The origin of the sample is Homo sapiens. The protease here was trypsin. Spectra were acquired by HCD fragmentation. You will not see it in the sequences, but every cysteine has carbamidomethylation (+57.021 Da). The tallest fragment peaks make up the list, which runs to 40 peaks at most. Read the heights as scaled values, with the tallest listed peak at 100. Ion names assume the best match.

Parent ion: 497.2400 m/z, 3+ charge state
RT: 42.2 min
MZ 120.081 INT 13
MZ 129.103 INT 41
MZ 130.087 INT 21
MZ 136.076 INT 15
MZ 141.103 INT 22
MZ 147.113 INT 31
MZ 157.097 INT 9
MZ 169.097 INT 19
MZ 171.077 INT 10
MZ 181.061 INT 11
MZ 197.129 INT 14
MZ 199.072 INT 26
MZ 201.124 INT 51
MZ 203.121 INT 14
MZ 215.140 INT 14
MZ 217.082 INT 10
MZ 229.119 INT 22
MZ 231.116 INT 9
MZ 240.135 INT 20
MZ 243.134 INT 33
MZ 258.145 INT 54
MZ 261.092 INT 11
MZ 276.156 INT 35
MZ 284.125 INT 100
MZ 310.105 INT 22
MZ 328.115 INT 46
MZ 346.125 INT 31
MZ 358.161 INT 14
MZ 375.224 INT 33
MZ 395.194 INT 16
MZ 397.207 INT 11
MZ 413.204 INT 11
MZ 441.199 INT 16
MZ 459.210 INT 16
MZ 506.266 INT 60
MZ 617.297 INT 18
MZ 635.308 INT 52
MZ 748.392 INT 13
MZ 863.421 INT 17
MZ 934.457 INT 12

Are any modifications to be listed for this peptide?
No, none.

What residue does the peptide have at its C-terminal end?
Lysine, symbol K.

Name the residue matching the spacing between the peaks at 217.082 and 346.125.
Gap 129.043: glutamate (E), residue mass 129.043.

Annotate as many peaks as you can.
- y1 +K, 147.11
- y2 +E, 276.16
- y3 +V, 375.22
- y4 +M, 506.27
- y5 +E, 635.31
- y6 +L, 748.39
- y7 +D, 863.42
- y8 +A, 934.46
- b2 +ES, 217.08
- b3 +E, 346.13
- b4 +L, 459.21
- y1-H2O, 129.10
- y1-NH3, 130.09
- y2-H2O, 258.15
- y5-H2O, 617.30
- b2-H2O, 199.07
- b3-H2O, 328.12
- b4-H2O, 441.20
- internal PA-CO, 141.10
- internal PA, 169.10
- internal DL-CO, 201.12
- internal MV-CO, 203.12
- internal EL-CO, 215.14
- internal DL, 229.12
- internal MV, 231.12
- internal EL, 243.13
- internal EM, 261.09
- internal PAD, 284.13
- internal DLE, 358.16
- internal LPAD, 397.21

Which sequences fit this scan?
{"ESELPADLEMVEK": "almost certain"}

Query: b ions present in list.
b2, b3 and b4.

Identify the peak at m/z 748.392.
The annotation at m/z 748.392 is y6, which stands for the last 6 residues (LEMVEK), charge 1+.